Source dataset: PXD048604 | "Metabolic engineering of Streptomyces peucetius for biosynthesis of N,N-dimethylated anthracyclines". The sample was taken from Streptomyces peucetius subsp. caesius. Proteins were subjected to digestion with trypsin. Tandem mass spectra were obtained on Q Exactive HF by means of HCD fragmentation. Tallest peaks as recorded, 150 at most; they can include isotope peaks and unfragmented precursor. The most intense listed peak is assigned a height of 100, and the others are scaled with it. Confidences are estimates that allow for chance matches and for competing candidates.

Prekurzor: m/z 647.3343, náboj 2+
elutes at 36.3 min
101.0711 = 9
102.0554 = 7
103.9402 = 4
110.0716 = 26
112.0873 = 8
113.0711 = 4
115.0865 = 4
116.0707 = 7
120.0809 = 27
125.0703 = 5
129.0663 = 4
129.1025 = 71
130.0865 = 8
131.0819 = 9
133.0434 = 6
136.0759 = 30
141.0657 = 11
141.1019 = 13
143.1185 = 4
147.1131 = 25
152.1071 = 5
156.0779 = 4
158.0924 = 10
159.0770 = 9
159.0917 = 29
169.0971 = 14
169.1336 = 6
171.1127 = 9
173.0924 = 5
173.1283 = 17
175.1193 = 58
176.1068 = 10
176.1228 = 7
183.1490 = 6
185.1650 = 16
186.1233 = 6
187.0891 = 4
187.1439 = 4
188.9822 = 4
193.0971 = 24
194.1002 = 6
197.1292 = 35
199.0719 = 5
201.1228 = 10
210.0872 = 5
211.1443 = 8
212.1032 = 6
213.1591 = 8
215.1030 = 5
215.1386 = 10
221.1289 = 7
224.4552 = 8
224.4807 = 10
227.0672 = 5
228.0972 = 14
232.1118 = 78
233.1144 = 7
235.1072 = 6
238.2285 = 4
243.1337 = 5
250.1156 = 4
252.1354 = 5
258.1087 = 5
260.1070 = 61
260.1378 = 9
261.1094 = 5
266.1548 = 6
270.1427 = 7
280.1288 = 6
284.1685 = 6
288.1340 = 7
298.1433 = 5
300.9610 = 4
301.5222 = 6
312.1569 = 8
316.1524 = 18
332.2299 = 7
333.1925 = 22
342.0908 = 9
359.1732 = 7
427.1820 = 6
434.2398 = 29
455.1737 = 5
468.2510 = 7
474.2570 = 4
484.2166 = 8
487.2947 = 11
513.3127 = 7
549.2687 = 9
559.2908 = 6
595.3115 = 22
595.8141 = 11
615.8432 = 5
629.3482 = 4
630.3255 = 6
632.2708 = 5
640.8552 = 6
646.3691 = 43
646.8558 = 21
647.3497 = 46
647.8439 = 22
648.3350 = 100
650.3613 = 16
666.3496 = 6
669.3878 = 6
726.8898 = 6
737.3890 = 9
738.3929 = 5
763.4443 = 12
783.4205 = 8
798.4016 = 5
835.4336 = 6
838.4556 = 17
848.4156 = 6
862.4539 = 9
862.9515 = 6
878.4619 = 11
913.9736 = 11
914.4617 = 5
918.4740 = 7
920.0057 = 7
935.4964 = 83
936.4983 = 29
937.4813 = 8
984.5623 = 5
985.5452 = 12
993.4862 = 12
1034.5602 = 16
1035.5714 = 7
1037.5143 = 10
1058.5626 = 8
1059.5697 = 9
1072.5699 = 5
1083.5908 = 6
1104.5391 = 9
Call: C(cam)VVPTAGAYTVR
ID confidence: confident, 99%
Precursor mass error: -0.5 ppm; Bond coverage: 6 of 11; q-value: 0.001; Residues whose order the peaks leave open: C1-V2, G7-V11
Fragment assignments:
| m/z | ion |
|---|---|
| 175.1193 | y1 |
| 666.3496 | y6 |
| 737.3890 | y7 |
| 838.4556 | y8 |
| 935.4964 | y9 |
| 468.2510 | y9^2+ |
| 1034.5602 | y10 |
| 260.1070 | b2 |
| 359.1732 | b3 |
| 158.0924 | y1-17 |
| 918.4740 | y9-17 |
| 133.0434 | a1 |
| 232.1118 | a2 |
| 252.1354 | PTA-18 internal |
| 270.1427 | PTA internal |
| 112.0873 | immonium R-17 |
| 136.0759 | immonium Y |
| 176.1228 | y1 M+1 |
| 233.1144 | a2 M+1 |
| 261.1094 | b2 M+1 |
| 738.3929 | y7 M+1 |
| 936.4983 | y9 M+1 |
| 1035.5714 | y10 M+1 |